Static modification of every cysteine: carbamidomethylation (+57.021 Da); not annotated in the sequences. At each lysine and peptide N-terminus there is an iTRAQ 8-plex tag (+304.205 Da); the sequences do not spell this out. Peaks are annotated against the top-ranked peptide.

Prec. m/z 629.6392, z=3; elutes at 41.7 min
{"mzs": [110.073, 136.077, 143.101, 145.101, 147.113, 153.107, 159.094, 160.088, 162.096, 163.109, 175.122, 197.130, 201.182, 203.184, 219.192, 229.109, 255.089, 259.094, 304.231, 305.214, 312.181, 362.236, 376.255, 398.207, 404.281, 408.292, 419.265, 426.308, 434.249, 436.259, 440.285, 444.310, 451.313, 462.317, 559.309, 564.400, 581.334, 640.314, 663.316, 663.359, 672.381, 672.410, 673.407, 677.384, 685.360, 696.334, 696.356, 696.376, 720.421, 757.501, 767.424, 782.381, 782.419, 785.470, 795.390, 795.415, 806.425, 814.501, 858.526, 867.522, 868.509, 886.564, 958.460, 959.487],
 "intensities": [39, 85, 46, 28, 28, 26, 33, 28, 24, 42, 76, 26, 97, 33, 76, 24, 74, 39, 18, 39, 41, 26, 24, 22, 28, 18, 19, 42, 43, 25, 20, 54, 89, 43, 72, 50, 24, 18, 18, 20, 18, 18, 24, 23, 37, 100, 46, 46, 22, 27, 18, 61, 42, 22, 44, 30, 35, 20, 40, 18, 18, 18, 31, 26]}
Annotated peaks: {"y1": 175.122, "y2": 312.181, "y5": 685.360, "y6": 782.419, "b1": 434.249, "b2": 581.334, "b3": 696.356, "b4": 795.415, "immonium H": 110.073, "immonium Y": 136.077, "whole tag": 305.214}
Peptide matches:
- EFDVYFPMLEHR (prob. 99%)
Calculated monoisotopic mass: 1885.9340 Da | Mass error: -20.2 ppm | Share of listed intensity explained: 21% | Bond coverage: 8 of 11 | Measured neutral mass: 1885.896 Da | Order not shown by the fragments: Y5-F6, M8-E10

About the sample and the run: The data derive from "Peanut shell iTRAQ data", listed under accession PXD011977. The material is from Arachis hypogaea. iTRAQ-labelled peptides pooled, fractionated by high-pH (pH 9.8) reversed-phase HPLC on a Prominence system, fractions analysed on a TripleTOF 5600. Experimental condition: run type: fraction series; material: shell; extract: high-pH reversed-phase peptide fraction; itraq channels: mixed treatment conditions. enzyme=trypsin. The data come from TripleTOF 5600.